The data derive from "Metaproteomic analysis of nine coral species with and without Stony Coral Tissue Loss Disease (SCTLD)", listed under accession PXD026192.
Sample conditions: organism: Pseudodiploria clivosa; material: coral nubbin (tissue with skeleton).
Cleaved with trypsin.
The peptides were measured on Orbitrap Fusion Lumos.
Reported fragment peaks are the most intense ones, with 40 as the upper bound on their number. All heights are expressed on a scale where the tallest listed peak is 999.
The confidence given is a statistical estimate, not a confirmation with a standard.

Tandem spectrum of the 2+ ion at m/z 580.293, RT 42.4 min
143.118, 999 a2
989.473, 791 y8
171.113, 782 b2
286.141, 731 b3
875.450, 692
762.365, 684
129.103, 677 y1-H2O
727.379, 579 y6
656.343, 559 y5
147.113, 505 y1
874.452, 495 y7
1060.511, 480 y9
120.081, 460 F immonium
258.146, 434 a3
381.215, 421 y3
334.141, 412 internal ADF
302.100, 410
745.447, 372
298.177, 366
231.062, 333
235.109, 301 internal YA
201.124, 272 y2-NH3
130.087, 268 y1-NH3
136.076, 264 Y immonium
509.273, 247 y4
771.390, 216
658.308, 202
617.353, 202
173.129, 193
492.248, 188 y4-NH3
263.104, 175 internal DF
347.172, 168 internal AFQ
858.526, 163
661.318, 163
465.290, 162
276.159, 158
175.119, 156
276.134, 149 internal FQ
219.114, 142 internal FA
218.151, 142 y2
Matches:
1. VADFAFQYAK - confident
Modifications: none
Molecular formula: C56H78N12O15
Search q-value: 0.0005